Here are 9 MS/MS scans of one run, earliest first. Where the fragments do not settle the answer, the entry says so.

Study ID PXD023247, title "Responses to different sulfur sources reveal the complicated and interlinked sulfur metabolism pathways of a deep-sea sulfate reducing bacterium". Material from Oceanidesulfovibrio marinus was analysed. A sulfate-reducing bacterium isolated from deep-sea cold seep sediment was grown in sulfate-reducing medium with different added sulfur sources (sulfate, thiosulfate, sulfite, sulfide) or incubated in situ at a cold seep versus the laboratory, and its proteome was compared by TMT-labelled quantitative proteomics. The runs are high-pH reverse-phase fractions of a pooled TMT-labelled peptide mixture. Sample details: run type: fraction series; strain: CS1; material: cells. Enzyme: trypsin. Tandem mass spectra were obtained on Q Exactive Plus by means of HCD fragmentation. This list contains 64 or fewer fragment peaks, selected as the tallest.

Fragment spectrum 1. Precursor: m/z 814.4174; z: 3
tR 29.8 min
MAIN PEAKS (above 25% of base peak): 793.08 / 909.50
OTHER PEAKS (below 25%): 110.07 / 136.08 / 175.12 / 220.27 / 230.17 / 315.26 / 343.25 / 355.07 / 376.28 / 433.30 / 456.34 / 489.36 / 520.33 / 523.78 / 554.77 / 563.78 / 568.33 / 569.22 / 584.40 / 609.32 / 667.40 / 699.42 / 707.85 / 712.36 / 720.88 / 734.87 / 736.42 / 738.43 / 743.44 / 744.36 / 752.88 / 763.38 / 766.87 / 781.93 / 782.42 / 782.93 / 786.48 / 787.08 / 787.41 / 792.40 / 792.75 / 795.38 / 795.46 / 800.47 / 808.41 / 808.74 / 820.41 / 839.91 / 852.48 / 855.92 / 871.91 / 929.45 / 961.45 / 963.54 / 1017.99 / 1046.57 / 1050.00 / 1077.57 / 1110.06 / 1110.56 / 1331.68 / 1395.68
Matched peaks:
| m/z | ion |
|---|---|
| 110.07 | Imm-H |
| 136.08 | Imm-Y |
| 230.17 | cleaved tag |
| 315.26 | a1 |
| 343.25 | b1 |
| 376.28 | y1 |
| 433.30 | y2 |
| 456.34 | b2 |
| 520.33 | y3 |
| 523.78 | y9^2 |
| 584.40 | b3 |
| 609.32 | y11^2 |
| 667.40 | y4 |
| 699.42 | b4 |
| 738.43 | y5 |
| 766.87 | b12^2 |
| 793.08 | precursor-64^3 |
| 795.38 | b13^2 |
| 795.46 | y6 |
| 800.47 | b5 |
| 808.41 | precursor-18^3 |
| 808.74 | precursor-17^3 |
| 839.91 | y16-64^2 |
| 852.48 | y7 |
| 871.91 | y16^2 |
| 909.50 | y8 |
| 961.45 | b17^2 |
| 963.54 | b6 |
| 1017.99 | y19-64^2 |
| 1046.57 | y9 |
| 1050.00 | y19^2 |
| 1077.57 | b8 |
| 1331.68 | b11-64 |
| 1395.68 | b11 |
Candidate: (+229.16)-IIQDTYGGM(+15.99)GNHGGGAFSGK(+229.16)
ID confidence: 0.99
Precursor error: +3.8 ppm; Order not shown by the fragments: G10-N11

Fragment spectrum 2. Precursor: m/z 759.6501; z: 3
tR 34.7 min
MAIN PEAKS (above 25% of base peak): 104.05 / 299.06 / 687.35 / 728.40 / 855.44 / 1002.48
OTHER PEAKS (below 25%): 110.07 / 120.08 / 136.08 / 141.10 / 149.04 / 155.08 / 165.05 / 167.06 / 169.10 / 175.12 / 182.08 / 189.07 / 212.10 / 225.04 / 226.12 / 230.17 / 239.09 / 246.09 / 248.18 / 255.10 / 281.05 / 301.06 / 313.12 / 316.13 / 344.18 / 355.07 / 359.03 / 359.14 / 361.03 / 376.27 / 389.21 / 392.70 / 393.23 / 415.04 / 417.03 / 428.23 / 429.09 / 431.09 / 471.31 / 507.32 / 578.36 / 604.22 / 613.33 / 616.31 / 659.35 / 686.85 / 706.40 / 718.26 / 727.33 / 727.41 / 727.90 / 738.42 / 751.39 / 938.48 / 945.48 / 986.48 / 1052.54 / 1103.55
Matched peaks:
| m/z | ion |
|---|---|
| 104.05 | Imm-M |
| 136.08 | Imm-Y |
| 182.08 | y1 |
| 212.10 | PGG internal |
| 230.17 | cleaved tag |
| 246.09 | GGM internal |
| 313.12 | y2 |
| 316.13 | PAM(+15.99) internal |
| 359.14 | M(+15.99)PGG internal |
| 616.31 | b4 |
| 659.35 | a5 |
| 687.35 | b5 |
| 855.44 | b7 |
| 938.48 | b8-64 |
| 1002.48 | b8 |
Candidate: (+229.16)-EEGAAPAM(+15.99)PGGM(+15.99)GGMGGMGGMY
ID confidence: 0.25
Other possibilities: (+229.16)-EEGAAPAM(+15.99)PGGMGGMGGM(+15.99)GGMY (0.25); (+229.16)-EEGAAPAM(+15.99)PGGMGGM(+15.99)GGMGGMY (0.20); (+229.16)-EEGAAPAMPGGM(+15.99)GGMGGM(+15.99)GGMY (0.05); another sequence or form (0.25)
Positional isomers that this scan does not fully resolve.

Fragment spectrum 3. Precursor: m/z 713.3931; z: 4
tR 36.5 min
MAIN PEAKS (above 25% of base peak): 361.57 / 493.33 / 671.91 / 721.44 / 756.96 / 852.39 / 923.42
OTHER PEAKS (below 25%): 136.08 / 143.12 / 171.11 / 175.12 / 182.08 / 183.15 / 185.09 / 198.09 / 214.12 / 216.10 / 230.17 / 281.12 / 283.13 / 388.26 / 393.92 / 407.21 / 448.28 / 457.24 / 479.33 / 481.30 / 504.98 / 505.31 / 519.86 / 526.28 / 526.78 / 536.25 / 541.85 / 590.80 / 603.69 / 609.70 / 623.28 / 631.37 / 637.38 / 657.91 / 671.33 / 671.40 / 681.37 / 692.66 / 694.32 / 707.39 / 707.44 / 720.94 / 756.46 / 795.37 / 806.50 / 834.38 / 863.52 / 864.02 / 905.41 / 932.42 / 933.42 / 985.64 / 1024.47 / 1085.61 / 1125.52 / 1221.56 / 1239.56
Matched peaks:
| m/z | ion |
|---|---|
| 136.08 | Imm-Y |
| 143.12 | VA-28 internal |
| 171.11 | VA internal |
| 175.12 | y1 |
| 198.09 | NT-18 internal |
| 214.12 | VN internal |
| 216.10 | NT internal |
| 230.17 | cleaved tag |
| 388.26 | b3^2 |
| 407.21 | y3 |
| 457.24 | PPYV internal |
| 493.33 | b5^2 |
| 536.25 | y4 |
| 541.85 | b6^2 |
| 623.28 | y5 |
| 671.91 | b8^2 |
| 694.32 | y6 |
| 721.44 | b9^2 |
| 756.96 | b10^2 |
| 795.37 | y7 |
| 806.50 | b11^2 |
| 834.38 | y8-18 |
| 852.39 | y8 |
| 863.52 | b12^2 |
| 864.02 | b12^2 iso1 |
| 905.41 | y9-18 |
| 923.42 | y9 |
| 985.64 | b5 |
| 1024.47 | y10 |
| 1125.52 | y11 |
| 1221.56 | y12-18 |
| 1239.56 | y12 |
Candidate: (+229.16)-STK(+229.16)PLPPYVAVNTTAGTASEMTR
ID confidence: 0.99
Precursor error: +2.5 ppm; Order not shown by the fragments: S1-K3, P4-L5, P7-Y8, M21-T22

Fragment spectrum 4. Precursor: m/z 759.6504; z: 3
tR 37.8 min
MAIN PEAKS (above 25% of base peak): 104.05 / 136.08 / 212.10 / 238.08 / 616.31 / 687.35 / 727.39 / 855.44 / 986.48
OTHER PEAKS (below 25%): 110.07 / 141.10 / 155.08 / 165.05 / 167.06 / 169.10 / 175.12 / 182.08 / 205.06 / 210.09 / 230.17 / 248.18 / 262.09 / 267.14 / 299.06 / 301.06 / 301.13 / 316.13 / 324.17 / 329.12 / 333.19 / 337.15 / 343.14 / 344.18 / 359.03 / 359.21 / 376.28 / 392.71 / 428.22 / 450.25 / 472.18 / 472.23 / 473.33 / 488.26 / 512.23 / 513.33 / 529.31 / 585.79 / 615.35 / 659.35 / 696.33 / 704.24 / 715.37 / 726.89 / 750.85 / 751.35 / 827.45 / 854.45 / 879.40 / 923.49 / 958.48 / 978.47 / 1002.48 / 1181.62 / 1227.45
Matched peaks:
| m/z | ion |
|---|---|
| 104.05 | Imm-M |
| 136.08 | Imm-Y |
| 182.08 | y1 |
| 212.10 | PGG internal |
| 230.17 | cleaved tag |
| 262.09 | GGM(+15.99) internal |
| 329.12 | y2 |
| 343.14 | MPGG internal |
| 359.21 | b1 |
| 488.26 | b2 |
| 616.31 | b4 |
| 659.35 | a5 |
| 687.35 | b5 |
| 704.24 | y7 |
| 827.45 | a7 |
| 855.44 | b7 |
| 958.48 | a8 |
| 986.48 | b8 |
| 1227.45 | y14-64 |
Candidate: (+229.16)-EEGAAPAMPGGMGGMGGM(+15.99)GGM(+15.99)Y
ID confidence: 0.60
Other possibilities: (+229.16)-EEGAAPAMPGGM(+15.99)GGMGGMGGM(+15.99)Y (0.10); (+229.16)-EEGAAPAMPGGMGGM(+15.99)GGMGGM(+15.99)Y (0.10); another sequence or form (0.20)
Positional isomers that this scan does not fully resolve.

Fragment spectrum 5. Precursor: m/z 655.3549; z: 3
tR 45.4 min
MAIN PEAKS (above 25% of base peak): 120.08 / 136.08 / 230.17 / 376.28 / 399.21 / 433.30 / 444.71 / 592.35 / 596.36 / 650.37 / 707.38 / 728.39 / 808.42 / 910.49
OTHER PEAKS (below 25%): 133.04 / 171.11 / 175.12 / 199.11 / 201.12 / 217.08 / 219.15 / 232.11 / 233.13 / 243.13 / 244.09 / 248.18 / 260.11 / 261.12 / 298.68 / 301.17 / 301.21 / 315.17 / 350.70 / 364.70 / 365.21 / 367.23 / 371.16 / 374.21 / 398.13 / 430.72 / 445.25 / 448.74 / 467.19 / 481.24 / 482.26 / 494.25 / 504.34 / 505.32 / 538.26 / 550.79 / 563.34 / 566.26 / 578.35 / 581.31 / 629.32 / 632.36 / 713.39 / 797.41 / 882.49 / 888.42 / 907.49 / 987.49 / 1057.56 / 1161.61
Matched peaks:
| m/z | ion |
|---|---|
| 120.08 | Imm-F |
| 136.08 | Imm-Y |
| 230.17 | cleaved tag |
| 376.28 | y1 |
| 505.32 | y2 |
| 563.34 | b3 |
| 592.35 | y3 |
| 632.36 | b4-18 |
| 650.37 | b4 |
| 707.38 | y4 |
| 808.42 | y5 |
| 882.49 | a6 |
| 907.49 | y6 |
| 910.49 | b6 |
| 1057.56 | b7 |
Candidate: (+229.16)-GYLSPYFVTDSEK(+229.16)
ID confidence: 0.99
Precursor error: +4.3 ppm; Order not shown by the fragments: G1-L3, P5-Y6

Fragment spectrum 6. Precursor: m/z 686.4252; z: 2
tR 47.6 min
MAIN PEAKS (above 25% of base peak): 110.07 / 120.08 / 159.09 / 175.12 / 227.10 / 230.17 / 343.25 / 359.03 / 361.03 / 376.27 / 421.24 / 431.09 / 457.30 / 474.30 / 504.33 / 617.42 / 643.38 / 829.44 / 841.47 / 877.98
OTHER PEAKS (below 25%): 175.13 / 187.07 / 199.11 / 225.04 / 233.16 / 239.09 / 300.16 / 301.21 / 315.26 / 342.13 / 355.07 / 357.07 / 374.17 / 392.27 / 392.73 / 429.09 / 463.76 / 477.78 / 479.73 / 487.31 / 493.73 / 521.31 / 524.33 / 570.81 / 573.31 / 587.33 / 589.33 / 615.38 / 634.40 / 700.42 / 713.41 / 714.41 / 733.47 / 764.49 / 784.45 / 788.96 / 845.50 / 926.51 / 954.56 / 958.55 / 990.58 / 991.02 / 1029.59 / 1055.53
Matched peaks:
| m/z | ion |
|---|---|
| 175.12 | y1 |
| 230.17 | cleaved tag |
| 315.26 | a1 |
| 343.25 | b1 |
| 474.30 | y4 |
| 589.33 | y5 |
| 1029.59 | y9 |
Candidate: (+229.16)-ILIVDDSIVR
ID confidence: 0.90
Precursor error: +1.6 ppm; Order not shown by the fragments: L2-D5, S7-V9
Probably mixed in: (+229.16)-INWADPEINK(+229.16)DPEFLQK(+229.16) (4+), giving y1 376.27, b2 457.30, y2 504.33, y3 617.42, b3 643.38, b4 714.41, y4 764.49, b5 829.44, y6 990.58, b7 1055.53

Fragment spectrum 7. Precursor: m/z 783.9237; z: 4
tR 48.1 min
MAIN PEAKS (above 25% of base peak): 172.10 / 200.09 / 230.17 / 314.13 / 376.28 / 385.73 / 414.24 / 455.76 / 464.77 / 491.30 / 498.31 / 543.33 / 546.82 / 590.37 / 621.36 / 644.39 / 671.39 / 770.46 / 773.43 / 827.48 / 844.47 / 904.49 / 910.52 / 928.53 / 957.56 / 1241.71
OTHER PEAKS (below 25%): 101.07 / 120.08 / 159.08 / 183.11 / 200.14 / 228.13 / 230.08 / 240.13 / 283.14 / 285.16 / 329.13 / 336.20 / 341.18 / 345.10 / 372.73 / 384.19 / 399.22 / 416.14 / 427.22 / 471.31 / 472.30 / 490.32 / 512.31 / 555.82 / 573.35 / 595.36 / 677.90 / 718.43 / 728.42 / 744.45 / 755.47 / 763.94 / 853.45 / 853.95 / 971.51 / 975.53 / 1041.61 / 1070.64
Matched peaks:
| m/z | ion |
|---|---|
| 101.07 | Imm-Q |
| 230.17 | cleaved tag |
| 285.16 | QVG internal |
| 376.28 | y1 |
| 472.30 | b2 |
| 490.32 | y2 |
| 543.33 | b3 |
| 573.35 | y3-64 |
| 644.39 | y4-64 |
| 671.39 | b4 |
| 770.46 | b5 |
| 773.43 | y5-64 |
| 827.48 | b6 |
| 844.47 | y6-64 |
| 853.45 | y14^2 |
| 853.95 | y14^2 iso1 |
| 910.52 | b7-18 |
| 928.53 | b7 |
| 957.56 | y7-64 |
| 1041.61 | b8 |
| 1070.64 | y8-64 |
| 1241.71 | y10-64 |
Candidate: (+229.16)-EIAQVGTISANNDATIGNIIAEAM(+15.99)NK(+229.16)
ID confidence: 0.90
Precursor error: +3.8 ppm; Order not shown by the fragments: E1-I2, S9-N12, D13-M24

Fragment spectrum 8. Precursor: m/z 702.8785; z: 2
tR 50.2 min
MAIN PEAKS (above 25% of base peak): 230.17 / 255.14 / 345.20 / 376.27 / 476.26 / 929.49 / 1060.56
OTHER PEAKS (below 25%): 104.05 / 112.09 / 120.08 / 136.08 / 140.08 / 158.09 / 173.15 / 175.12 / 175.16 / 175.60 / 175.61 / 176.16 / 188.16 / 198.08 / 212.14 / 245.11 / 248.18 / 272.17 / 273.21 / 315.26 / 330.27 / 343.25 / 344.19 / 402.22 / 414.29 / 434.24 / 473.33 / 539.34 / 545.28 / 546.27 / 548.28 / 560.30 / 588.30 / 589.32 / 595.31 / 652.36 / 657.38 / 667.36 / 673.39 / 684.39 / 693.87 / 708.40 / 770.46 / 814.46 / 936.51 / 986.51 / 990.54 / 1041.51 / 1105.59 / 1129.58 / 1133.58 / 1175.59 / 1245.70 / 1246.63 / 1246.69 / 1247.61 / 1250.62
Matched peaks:
| m/z | ion |
|---|---|
| 112.09 | Imm-R-17 |
| 120.08 | Imm-F |
| 158.09 | y1-17 |
| 175.12 | y1 |
| 230.17 | cleaved tag |
| 255.14 | y2-17 |
| 272.17 | y2 |
| 345.20 | b1 |
| 402.22 | b2 |
| 476.26 | y4 |
| 560.30 | a3 |
| 588.30 | b3 |
| 693.87 | precursor-18^2 |
| 814.46 | b5 |
| 929.49 | b6 |
| 986.51 | b7 |
| 1060.56 | y9 |
| 1105.59 | a8 |
| 1133.58 | b8 |
Candidate: (+229.16)-DGWLLDGFPR
ID confidence: 0.99
Precursor error: +1.7 ppm; Order not shown by the fragments: none

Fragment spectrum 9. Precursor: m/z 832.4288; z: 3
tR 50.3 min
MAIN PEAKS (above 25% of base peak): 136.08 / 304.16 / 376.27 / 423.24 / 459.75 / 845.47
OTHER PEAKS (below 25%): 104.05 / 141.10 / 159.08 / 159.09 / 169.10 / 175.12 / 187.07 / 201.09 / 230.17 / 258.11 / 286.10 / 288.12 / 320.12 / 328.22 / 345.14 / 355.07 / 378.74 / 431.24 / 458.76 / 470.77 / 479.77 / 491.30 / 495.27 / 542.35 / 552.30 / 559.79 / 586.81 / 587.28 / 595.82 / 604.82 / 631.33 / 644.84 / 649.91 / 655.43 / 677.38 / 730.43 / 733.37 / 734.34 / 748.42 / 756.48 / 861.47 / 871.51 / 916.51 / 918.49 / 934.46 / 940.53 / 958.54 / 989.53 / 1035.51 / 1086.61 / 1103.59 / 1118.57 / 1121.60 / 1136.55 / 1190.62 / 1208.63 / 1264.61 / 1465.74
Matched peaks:
| m/z | ion |
|---|---|
| 104.05 | Imm-M |
| 175.12 | y1 |
| 230.17 | cleaved tag |
| 304.16 | y2 |
| 587.28 | y5 |
| 730.43 | b5 |
| 734.34 | y6 |
| 861.47 | b6 |
| 918.49 | b7 |
| 934.46 | y8 |
| 989.53 | b8 |
| 1035.51 | y9 |
| 1118.57 | b9 |
| 1136.55 | y10 |
| 1264.61 | y12 |
Candidate: (+229.16)-ATITNMGAELGATTSLFPADER
ID confidence: 0.99
Precursor error: +2.8 ppm; Order not shown by the fragments: A1-N5, G11-A12, S15-L16, P18-D20
Probably mixed in: (+229.16)-VNVLTDSYSAEGLAPAWDK(+229.16) (3+), giving y1 376.27, y2 491.30, b3 542.35, b4 655.43, y3 677.38, y4 748.42, b5 756.48, y5 845.47, b6 871.51, y6 916.51, b7 958.54, y8 1086.61, b8 1121.60, b9 1208.63, b12 1465.74